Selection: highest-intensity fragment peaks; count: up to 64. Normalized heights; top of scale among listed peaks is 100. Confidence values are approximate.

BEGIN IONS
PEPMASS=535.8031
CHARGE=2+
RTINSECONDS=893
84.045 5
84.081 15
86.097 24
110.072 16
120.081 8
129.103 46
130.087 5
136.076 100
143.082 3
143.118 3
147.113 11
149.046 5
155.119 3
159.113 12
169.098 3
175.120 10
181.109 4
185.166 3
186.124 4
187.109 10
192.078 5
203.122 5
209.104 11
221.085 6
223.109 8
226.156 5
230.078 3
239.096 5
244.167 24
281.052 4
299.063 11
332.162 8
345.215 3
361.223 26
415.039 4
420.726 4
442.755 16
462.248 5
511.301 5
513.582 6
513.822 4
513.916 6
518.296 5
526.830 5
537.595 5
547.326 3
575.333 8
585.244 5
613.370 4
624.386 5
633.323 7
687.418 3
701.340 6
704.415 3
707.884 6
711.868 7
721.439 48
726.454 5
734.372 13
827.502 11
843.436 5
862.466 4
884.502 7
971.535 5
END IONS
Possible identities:
1. VSYPINHIK 99%
Modifications: none
Monoisotopic mass: 1069.5920 Da
Share of listed intensity explained: 60%
Bonds covered: 6 of 8
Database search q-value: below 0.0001
Precursor neutral mass: 1069.592 Da
Fragment annotation: 84.081 = K-NH3 immonium; 86.097 = L/I immonium; 110.072 = H immonium; 129.103 = y1-H2O+; 130.087 = y1-NH3+; 136.076 = Y immonium; 147.113 = y1+; 159.113 = a2+; 169.098 = b2-H2O+; 187.109 = b2+; 332.162 = b3-H2O+; 361.223 = y6++; 442.755 = y7++; 462.248 = internal PINH; 511.301 = y4+; 575.333 = internal PINHI; 624.386 = y5+; 704.415 = y6-NH3+; 721.439 = y6+; 884.502 = y7+; 971.535 = y8+
Apparently also in the isolation window: RTEIIITPK, 2+, precursor 535.83. Ions: 244.167 = y2+; 345.215 = y3+; 613.370 = b5+; 726.454 = b6+; 827.502 = b7+

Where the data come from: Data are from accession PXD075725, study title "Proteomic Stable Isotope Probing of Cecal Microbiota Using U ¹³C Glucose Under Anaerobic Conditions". Proteomic stable isotope probing was used to identify active members of mouse cecal microbiota that assimilate carbon from glucose. Cecal microbiota were incubated anaerobically in deoxygenated M9 medium with 100% U-13C glucose, and proteins were analysed by metaproteomics to measure 13C incorporation. The sample: organism: mouse cecal microbiota; treatment: 100% U-13C glucose labelling; medium: deoxygenated M9 medium with 0.3 g/L sodium thioglycolate; setting: anaerobic incubation. The proteins had been digested by trypsin. Peptides were fragmented with HCD and the spectra were recorded on Orbitrap Fusion Lumos.